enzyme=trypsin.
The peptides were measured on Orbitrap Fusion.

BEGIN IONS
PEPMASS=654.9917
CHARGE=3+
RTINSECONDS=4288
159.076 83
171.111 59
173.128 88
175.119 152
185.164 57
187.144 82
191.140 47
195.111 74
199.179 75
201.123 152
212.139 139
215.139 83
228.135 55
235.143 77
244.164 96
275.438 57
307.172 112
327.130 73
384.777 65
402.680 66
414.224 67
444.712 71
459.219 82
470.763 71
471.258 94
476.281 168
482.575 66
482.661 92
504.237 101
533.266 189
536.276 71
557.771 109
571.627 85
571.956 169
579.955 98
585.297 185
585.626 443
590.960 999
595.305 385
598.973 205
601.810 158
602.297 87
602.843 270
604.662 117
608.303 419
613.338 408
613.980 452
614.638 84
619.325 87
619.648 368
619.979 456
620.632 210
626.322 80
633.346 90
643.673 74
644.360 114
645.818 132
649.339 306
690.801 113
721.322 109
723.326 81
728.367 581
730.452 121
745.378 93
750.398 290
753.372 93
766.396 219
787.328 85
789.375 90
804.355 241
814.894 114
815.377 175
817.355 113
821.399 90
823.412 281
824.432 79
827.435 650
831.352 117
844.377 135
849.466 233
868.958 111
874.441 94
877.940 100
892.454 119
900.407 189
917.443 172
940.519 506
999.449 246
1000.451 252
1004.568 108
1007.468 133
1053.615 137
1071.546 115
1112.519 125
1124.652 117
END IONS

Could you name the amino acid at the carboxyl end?
R, that is, arginine.

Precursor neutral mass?
1961.953 Da = 3 × (m/z − 1.00728).

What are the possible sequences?
(ac)-M(ox)KNEDYAIIVDHTTVR
Confidence: fairly high, 90%
Other possibilities: M(ox)K(ac)NEDYAIIVDHTTVR (very low, 5%)

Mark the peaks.
175.119: y1
476.281: y4
613.338: y5
307.172: y5²⁺
728.367: y6
827.435: y7
414.224: y7²⁺
940.519: y8
470.763: y8²⁺
1053.615: y9
1124.652: y10
644.360: y11²⁺
766.396: y13²⁺
823.412: y14²⁺
814.894: y14-NH3²⁺